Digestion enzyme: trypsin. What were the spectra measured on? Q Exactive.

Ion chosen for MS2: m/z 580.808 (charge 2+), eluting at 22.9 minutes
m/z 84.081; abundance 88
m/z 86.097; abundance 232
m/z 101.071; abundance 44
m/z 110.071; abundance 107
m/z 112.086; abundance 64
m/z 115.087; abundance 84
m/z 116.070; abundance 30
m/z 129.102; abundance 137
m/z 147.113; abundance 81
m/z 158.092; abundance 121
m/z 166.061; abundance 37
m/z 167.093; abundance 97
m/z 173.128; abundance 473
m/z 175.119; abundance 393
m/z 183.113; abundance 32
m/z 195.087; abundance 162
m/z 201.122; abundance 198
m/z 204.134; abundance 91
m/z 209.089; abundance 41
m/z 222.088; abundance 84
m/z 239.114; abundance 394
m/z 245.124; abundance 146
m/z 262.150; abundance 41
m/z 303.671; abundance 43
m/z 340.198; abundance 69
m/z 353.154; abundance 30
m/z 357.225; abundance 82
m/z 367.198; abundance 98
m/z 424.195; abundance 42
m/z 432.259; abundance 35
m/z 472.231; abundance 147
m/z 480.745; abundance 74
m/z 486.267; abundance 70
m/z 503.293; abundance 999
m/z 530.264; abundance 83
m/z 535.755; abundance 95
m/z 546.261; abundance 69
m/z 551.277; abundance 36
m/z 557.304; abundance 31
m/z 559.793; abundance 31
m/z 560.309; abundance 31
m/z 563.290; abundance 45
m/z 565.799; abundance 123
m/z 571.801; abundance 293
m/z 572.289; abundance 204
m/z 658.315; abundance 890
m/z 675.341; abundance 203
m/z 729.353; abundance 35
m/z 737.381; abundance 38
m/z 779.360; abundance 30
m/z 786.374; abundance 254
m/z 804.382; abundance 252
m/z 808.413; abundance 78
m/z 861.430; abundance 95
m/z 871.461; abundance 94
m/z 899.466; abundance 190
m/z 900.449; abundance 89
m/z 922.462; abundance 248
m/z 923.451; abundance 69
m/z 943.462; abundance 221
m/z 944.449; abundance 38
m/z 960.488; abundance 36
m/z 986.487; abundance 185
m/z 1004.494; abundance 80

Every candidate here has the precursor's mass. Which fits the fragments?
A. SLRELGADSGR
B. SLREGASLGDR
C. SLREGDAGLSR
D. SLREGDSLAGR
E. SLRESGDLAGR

Pick C, SLREGDAGLSR.

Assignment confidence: near certain
Matched peaks:
mz,ion
86.097,immonium L/I
112.086,immonium R-NH3
158.092,y1-NH3
173.128,a2
175.119,y1
183.113,b2-H2O
201.122,b2
245.124,y2-NH3
262.150,y2
340.198,b3-NH3
357.225,b3
432.259,y4
472.231,y9-NH3^2
480.745,y9^2
486.267,b4
503.293,y5
571.801,precursor-H2O^2
572.289,precursor-NH3^2
658.315,b6
675.341,y7
729.353,b7
786.374,b8
804.382,y8
871.461,a9
899.466,b9
943.462,y9-NH3
960.488,y9
986.487,b10